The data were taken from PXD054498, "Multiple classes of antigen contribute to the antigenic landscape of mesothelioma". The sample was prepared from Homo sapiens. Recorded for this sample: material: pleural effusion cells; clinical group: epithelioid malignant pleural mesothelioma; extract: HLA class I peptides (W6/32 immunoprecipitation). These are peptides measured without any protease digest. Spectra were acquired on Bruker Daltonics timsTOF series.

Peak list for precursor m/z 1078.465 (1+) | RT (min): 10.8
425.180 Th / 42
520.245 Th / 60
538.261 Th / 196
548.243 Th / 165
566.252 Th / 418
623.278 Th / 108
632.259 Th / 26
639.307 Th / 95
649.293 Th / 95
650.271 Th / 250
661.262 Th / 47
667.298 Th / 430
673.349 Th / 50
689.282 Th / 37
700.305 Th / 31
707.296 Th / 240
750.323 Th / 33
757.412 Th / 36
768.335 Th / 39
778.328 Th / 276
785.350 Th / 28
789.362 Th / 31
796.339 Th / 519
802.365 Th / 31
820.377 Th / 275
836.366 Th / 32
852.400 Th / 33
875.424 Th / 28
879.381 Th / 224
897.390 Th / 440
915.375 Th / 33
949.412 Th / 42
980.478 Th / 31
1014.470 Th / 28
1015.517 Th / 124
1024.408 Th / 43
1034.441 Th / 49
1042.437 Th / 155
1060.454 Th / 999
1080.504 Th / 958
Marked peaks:
mz,ion
1060.454,precursor-18
796.339,b7
897.390,b8
667.298,b6
566.252,b5
778.328,b7-18
820.377,y7
650.271,y5
707.296,y6
879.381,b8-18
538.261,a5
548.243,b5-18
639.307,a6
649.293,b6-18
949.412,y8
425.180,int. GHTE
768.335,a7
689.282,y6-18
802.365,y7-18
632.259,y5-18
Best candidate: EELGHTETY
Chance of being right: 99%
PTMs: none
Chemical formula: C46H67N11O19
Theoretical neutral mass: 1077.4615 Da
Bond coverage: 8 of 8
Source protein: Protein strawberry notch homolog 2 (SBNO2, Q9Y2G9)
Protein positions: 194-202
Species: Homo sapiens
Observed mass: 1077.458 Da